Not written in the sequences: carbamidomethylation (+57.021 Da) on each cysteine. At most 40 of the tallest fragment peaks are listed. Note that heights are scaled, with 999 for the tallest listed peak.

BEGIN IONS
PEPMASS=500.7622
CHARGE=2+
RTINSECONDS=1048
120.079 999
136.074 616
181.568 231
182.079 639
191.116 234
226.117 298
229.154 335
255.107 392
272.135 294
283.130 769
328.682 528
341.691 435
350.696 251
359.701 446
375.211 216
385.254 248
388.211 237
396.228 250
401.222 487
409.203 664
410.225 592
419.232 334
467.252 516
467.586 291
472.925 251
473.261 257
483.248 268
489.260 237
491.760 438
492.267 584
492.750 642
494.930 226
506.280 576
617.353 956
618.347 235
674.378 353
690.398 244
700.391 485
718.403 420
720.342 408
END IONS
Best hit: FARNKTTY
Match probability: 0.98
PTMs: none | Theoretical neutral mass: 999.5138 Da | Matched intensity: 46% | Backbone bonds with an ion: 5 of 7 | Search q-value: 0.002 | Protein match: Phospholipase A2, membrane associated (PLA2G2A, P14555) | Position in protein: 118-125 | Organism: Homo sapiens | Observed mass: 999.510 Da | Stretches of unproven order: F1-R3
Fragment assignments:
120.079,F immonium
136.074,Y immonium
182.079,y1
191.116,a2
283.130,y2
350.696,b6-H2O 2+
359.701,b6 2+
375.211,b3
401.222,b7-H2O 2+
410.225,b7 2+
489.260,b4
491.760,parent-H2O 2+
617.353,b5
700.391,b6-H2O
718.403,b6

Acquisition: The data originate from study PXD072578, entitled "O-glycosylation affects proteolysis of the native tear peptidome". The biological material was derived from Homo sapiens. A protease was not used on the sample before the peptides were measured. Acquired on Orbitrap Eclipse with HCD.